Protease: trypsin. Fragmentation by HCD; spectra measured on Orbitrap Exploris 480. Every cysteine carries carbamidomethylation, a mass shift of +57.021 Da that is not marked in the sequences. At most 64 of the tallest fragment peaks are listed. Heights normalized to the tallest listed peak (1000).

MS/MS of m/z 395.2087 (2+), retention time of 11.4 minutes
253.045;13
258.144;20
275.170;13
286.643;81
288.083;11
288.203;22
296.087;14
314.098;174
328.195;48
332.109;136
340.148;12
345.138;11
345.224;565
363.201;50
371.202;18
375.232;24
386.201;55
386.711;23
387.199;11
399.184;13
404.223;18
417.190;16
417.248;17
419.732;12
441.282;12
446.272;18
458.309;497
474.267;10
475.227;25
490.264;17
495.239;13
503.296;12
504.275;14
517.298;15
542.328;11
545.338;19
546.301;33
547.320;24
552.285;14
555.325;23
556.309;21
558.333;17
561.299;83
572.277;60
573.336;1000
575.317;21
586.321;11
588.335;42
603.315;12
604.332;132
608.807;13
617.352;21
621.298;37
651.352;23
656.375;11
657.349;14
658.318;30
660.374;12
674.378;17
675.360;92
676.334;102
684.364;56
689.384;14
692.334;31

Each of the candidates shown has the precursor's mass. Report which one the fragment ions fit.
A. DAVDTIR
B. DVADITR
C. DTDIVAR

Chosen: C (DTDIVAR).

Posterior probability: 90%
Peaks accounted for: 314.10 b3-H2O; 328.20 y3-NH3; 332.11 b3; 345.22 y3; 386.20 prec-H2O++; 441.28 y4-NH3; 458.31 y4; 555.33 y5-H2O; 556.31 y5-NH3; 573.34 y5; 656.38 y6-H2O; 674.38 y6